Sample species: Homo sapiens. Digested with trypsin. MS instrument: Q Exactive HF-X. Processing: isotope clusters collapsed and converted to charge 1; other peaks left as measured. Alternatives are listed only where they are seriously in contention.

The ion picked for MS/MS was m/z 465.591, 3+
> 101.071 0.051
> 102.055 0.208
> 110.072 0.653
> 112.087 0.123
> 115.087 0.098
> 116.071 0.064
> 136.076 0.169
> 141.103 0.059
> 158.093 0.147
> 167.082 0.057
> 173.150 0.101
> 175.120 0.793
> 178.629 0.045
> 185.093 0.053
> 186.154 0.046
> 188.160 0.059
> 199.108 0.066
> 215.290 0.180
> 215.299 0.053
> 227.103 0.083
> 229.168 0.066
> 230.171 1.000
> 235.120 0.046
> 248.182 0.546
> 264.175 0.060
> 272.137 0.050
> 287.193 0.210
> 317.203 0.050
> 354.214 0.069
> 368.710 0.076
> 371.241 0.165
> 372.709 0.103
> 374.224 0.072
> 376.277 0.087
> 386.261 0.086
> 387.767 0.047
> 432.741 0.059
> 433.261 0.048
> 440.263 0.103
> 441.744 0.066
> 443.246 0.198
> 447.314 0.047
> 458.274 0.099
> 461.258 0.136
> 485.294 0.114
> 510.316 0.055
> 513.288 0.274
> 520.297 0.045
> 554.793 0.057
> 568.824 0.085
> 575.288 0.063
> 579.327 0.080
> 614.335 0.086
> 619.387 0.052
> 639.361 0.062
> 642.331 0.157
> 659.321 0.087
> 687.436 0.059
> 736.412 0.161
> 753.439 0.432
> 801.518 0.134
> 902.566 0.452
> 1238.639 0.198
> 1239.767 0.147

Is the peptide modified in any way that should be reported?
Yes. Reportable: a TMT 6/10/11-plex tag on the N-terminus.

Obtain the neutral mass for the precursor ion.
By the relation M = (m/z − 1.00728) × 3, M is 1393.751 Da.

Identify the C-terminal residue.
Residue: arginine (R).

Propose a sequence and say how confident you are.
* (tmt)-GPEEPERPVR | 99%

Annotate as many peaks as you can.
102.06  Imm-E
112.09  Imm-R-17
158.09  y1-17
175.12  y1
230.17  intact tag
264.18  y4^2
287.19  b1
354.21  y3-17
368.71  y6-17^2
371.24  y3
432.74  y7-18^2
441.74  y7^2
485.29  a3
510.32  y4-17
513.29  b3
554.79  y9^2
579.33  internal-PERPV
614.34  a4
639.36  y5-17
642.33  b4
736.41  y6-17
753.44  y6